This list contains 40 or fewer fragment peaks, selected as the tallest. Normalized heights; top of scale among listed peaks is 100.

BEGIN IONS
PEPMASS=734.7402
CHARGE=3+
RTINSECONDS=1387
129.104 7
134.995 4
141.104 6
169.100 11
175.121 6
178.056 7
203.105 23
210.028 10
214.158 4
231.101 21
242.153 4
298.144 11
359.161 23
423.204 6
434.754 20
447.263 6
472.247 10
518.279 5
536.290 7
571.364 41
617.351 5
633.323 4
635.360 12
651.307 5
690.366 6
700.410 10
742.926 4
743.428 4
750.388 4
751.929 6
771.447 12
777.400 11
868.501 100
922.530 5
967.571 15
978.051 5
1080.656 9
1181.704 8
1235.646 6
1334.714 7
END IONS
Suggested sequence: TEQLLDPSHTLVPAEPVSLR, 90%
Mods: none
Molecular formula: C97H160N26O32
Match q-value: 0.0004
Observed mass: 2201.199 Da
Residues whose order the peaks leave open: T1-E2, L5-D6, P7-H9, P16-L19
Explained peaks:
141.104,internal PA-CO
169.100,internal PA
175.121,y1
203.105,a2
214.158,internal QL-CO
231.101,b2
242.153,internal QL
298.144,internal PAE
359.161,b3
423.204,internal PSHT
434.754,y8++
472.247,b4
536.290,internal PSHTL
571.364,y5
635.360,internal PSHTLV
700.410,y6
742.926,y14-H2O++
743.428,y14-H2O++ 13C
751.929,y14++
771.447,y7
868.501,y8
922.530,y17++
967.571,y9
978.051,y18-NH3++
1080.656,y10
1181.704,y11
1235.646,b11
1334.714,b12

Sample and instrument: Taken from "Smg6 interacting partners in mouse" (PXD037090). Material from Mus musculus was analysed. The study asks how the NMD endonuclease SMG6 acts in male germ cells and whether it links to the chromatoid body and the piRNA pathway. Testis lysates from adult mice were immunoprecipitated with anti-SMG6, anti-SMG7 or rabbit IgG control, and the bound proteins were identified by mass spectrometry. The sample: material: testis lysate; treatment: immunoprecipitation with anti-SMG7. Digestion was done with trypsin. Run on LTQ Orbitrap Elite, fragmented with HCD.